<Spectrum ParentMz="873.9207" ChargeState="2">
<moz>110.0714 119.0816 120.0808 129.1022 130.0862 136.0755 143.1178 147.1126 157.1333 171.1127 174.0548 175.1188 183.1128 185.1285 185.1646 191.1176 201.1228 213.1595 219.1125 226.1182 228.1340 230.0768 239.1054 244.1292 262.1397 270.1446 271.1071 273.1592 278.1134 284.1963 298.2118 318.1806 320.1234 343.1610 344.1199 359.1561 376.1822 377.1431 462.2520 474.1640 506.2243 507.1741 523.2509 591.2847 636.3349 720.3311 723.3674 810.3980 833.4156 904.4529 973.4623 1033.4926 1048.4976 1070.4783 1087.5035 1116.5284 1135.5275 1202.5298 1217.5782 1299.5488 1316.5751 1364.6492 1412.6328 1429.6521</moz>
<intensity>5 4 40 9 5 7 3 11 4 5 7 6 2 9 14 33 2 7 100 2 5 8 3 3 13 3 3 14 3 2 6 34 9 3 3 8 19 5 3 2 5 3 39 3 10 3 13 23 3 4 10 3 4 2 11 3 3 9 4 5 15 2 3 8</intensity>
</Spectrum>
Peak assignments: 147.1126 is y(1) +K, 262.1397 is y(2) +D, 376.1822 is y(3) +N, 523.2509 is y(4) +F, 636.3349 is y(5) +I, 723.3674 is y(6) +S, 810.3980 is y(7) +S, 973.4623 is y(8) +Y, 1087.5035 is y(9) +N, 1202.5298 is y(10) +D, 1316.5751 is y(11) +N, 1429.6521 is y(12) +L, 219.1125 is b(2) +FA, 318.1806 is b(3) +V, 129.1022 is y(1)-18, 130.0862 is y(1)-17, 244.1292 is y(2)-18, 359.1561 is y(3)-17, 506.2243 is y(4)-17, 1070.4783 is y(9)-17, 1299.5488 is y(11)-17, 1412.6328 is y(12)-17, 191.1176 is a(2), 143.1178 is int(AV-28), 171.1127 is int(AV), 183.1128 is int(SI-18), 185.1646 is int(VL-28), 201.1228 is int(SI), 213.1595 is int(VL), 228.1340 is int(LN), 230.0768 is int(ND), 278.1134 is int(NY), 284.1963 is int(AVL), 343.1610 is int(LND), 344.1199 is int(NDN), 377.1431 is int(FND), 120.0808 is F immonium, 136.0755 is Y immonium
Potential peptides:
1. FAVLNDNYSSIFNDK - 0.99
Share of listed intensity explained: 81%
Bonds covered: 13 of 14
Precursor neutral mass: 1745.827 Da
Order not shown by the fragments: F1-A2

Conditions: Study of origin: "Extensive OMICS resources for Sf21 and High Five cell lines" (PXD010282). Species in the dataset: Spodoptera frugiperda and Trichoplusia ni. Sample conditions: strain: Sf21; material: cells; extract: tryptic peptides, high pH reversed-phase prefractionated; method: MaxQuant Andromeda peak list, HCD FTMS. The protease here was trypsin. Multiply charged fragments may be listed at their singly charged m/z, since the data were charge-deconvoluted.